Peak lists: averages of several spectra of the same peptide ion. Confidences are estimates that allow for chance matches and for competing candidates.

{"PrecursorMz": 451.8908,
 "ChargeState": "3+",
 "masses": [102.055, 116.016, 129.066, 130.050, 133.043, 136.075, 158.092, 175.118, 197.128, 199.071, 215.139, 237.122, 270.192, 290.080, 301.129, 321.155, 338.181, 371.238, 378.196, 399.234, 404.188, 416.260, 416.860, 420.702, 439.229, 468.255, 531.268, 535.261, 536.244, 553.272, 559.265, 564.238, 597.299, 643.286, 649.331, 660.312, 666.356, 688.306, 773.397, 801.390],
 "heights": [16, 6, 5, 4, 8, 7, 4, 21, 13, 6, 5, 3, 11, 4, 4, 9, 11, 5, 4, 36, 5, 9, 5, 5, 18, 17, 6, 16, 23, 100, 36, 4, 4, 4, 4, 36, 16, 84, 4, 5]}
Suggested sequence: RLEC(+57.02)EINTYR - 99%
Modifications: carbamidomethylation on C4; Molecular formula: C56H92N18O19S; Monoisotopic mass: 1352.6507 Da; Residues the ladder does not order: R1-L2
Matched peaks:
y1 +R: 175.118
y2 +Y: 338.181
y3 +T: 439.229
y4 +N: 553.272
y5 +I: 666.356
b2 +RL: 270.192
b3 +E: 399.234
b4 +C(+57.02): 559.265
b5 +E: 688.306
b6 +I: 801.390
y1-NH3: 158.092
y2-NH3: 321.155
y4-H2O: 535.261
y4-NH3: 536.244
y5-NH3: 649.331
a3: 371.238
a4: 531.268
a5: 660.312
a6: 773.397
int EC(+57.02): 290.080
Imm-E: 102.055
Imm-C(cam): 133.043
Imm-Y: 136.075

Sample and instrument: The specimen is from Homo sapiens. Fragment ions were generated by HCD.